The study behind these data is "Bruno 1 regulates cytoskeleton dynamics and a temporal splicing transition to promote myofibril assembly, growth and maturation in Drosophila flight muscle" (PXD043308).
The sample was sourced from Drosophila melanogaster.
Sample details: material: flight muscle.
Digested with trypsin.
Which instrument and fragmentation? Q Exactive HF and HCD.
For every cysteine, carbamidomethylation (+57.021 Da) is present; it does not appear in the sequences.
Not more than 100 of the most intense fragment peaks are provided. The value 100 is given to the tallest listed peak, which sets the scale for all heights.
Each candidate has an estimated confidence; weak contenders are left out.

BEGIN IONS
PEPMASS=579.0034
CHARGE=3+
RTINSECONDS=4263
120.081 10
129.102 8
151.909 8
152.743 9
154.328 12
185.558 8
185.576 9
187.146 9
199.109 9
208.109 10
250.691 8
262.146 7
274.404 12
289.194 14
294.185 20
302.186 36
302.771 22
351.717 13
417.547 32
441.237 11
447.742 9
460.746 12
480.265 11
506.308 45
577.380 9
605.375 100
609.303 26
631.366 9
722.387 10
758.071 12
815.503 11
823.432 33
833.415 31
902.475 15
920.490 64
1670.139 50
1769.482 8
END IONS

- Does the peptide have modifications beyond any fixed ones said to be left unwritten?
  No modification to report.

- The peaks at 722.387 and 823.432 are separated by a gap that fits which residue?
  With a residue mass of 101.048, threonine (T) matches the gap of 101.045.

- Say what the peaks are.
  m/z 294.185: y2+ +FK
m/z 480.265: y3+ +W
m/z 609.303: y4+ +E
m/z 722.387: y5+ +I
m/z 823.432: y6+ +T
m/z 920.490: y7+ +P
m/z 460.746: y7++
m/z 506.308: b5+
m/z 605.375: b6+ +V
m/z 351.717: b7++ +P
m/z 815.503: b8+ +L
m/z 129.102: y1-H2O+
m/z 902.475: y7-H2O+
m/z 577.380: a6+
m/z 199.109: internal-PT
m/z 441.237: internal-PTIE
m/z 120.081: imm. F

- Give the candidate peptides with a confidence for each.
  VLVHGVPLPTIEWFK [99%]

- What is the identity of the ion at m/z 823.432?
  mz=823.432; ion=y6+; description=the last 6 residues (TIEWFK), charge 1+

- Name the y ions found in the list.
  y2, y3, y4, y5, y6 and y7.

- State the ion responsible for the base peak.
  Ion: b6+. m/z: 605.375. Corresponds to the first 6 residues (VLVHGV), charge 1+.